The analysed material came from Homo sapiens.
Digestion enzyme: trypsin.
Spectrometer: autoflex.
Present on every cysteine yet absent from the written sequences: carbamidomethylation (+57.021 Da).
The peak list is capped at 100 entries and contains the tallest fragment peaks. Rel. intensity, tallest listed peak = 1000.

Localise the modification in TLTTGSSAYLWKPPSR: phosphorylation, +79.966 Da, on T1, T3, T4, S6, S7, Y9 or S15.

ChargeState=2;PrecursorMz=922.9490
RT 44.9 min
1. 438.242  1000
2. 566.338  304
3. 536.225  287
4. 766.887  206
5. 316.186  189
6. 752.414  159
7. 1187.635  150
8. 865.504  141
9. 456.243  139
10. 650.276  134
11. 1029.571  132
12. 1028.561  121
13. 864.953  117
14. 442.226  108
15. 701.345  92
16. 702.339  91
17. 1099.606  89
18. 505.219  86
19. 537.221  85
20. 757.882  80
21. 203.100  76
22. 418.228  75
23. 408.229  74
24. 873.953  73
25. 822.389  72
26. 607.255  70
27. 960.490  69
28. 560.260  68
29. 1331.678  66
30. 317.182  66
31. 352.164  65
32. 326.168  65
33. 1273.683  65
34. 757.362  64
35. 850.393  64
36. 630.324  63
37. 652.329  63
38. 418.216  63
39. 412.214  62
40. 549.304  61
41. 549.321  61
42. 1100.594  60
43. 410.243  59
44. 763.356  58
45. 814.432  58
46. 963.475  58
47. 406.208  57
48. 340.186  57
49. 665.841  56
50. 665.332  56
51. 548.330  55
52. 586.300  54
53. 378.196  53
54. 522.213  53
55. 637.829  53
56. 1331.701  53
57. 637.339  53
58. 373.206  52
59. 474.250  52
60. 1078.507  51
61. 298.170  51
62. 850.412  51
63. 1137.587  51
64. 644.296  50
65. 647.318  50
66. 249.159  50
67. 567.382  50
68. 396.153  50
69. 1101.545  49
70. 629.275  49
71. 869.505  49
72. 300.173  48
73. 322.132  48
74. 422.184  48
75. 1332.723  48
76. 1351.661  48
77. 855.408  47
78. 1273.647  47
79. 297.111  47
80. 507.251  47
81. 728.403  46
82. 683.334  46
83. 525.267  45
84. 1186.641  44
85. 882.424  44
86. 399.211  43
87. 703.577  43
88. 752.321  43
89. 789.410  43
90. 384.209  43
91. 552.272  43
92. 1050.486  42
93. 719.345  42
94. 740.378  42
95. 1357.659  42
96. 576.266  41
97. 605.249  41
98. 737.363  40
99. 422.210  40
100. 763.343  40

The ions y4 at 536.225, y6 at 850.393 and y7 at 963.475 fit S15 and not Y9. S15, not S7, is consistent with y4 at 536.225, y6 at 850.393 and y7 at 963.475. A modification at S15 accounts for y4 at 536.225, y6 at 850.393 and y7 at 963.475, whereas one at S6 does not. Site = S15; peptide = TLTTGSSAYLWKPPS[Phospho]R.

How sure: almost certain
Peak identities: 203.100: internal TT | 298.170: b3-H2O | 316.186: b3 | 373.206: internal LTTG | 438.242: y4-H3PO4 | 456.243: b5-H2O | 474.250: b5 | 536.225: y4 | 566.338: y5-H3PO4 | 637.339: y11-H3PO4²⁺ | 665.841: y12-H3PO4²⁺ | 701.345: b8-H2O | 719.345: b8 | 752.414: y6-H3PO4 | 766.887: y14-H3PO4²⁺ | 850.393: y6 | 865.504: y7-H3PO4 | 873.953: precursor-H3PO4²⁺ | 882.424: b9 | 963.475: y7 | 1028.561: y8-H3PO4 | 1029.571: y8-H3PO4 13C | 1099.606: y9-H3PO4 | 1186.641: y10-H3PO4 | 1273.683: y11-H3PO4